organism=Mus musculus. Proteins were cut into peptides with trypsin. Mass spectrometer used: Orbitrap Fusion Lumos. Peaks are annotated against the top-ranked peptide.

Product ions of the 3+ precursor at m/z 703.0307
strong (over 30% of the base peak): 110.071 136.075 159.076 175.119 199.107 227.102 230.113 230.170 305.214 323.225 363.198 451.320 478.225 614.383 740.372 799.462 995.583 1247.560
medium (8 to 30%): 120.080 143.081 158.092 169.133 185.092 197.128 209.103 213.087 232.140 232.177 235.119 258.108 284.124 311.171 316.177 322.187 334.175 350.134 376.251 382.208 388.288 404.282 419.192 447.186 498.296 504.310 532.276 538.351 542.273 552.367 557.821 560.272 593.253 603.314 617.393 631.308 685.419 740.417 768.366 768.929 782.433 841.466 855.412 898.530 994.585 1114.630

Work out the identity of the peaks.
110.071 -> immonium H; 136.075 -> immonium Y; 159.076 -> b2; 230.113 -> b3; 258.108 -> int(AAD); 284.124 -> int(ADP); 305.214 -> cleaved tag; 311.171 -> int(PVN); 322.187 -> int(LAH); 334.175 -> int(GYL); 350.134 -> int(EGY); 382.208 -> int(PVNA); 447.186 -> int(PEGY); 451.320 -> y1; 498.296 -> y6^2+; 560.272 -> int(PEGYL); 614.383 -> y2; 631.308 -> int(PEGYLA); 685.419 -> y3; 740.417 -> y10^2+; 768.929 -> y11^2+; 782.433 -> y4-NH3; 799.462 -> y4; 898.530 -> y5; 995.583 -> y6

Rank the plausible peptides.
SAADPEGYLAHPVNAYK[+304.2071] (99%)

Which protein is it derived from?
Prolyl 4-hydroxylase subunit alpha-2 (P4ha2, Q60716), residues 74 to 90.

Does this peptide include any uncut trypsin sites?
Zero.